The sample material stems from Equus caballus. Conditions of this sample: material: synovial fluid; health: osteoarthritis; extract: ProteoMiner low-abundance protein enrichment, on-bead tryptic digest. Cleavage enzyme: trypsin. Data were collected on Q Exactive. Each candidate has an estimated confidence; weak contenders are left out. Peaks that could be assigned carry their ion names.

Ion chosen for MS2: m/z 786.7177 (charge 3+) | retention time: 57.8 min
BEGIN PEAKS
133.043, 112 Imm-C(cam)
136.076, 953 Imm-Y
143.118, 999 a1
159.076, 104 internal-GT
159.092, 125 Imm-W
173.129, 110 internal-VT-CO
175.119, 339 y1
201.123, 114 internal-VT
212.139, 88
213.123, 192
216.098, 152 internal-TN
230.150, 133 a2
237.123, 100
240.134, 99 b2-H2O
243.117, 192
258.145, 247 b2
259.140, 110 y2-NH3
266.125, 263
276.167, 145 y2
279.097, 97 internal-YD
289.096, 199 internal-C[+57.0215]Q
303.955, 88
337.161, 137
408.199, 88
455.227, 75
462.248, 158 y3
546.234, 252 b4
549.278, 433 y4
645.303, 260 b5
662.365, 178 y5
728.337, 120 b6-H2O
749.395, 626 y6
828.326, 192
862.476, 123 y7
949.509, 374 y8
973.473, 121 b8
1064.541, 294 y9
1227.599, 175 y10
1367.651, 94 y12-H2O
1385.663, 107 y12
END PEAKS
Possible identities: {"[+57.0215]-LSC[+57.0215]QVTNLGTYDSLSISWTR": "70%"}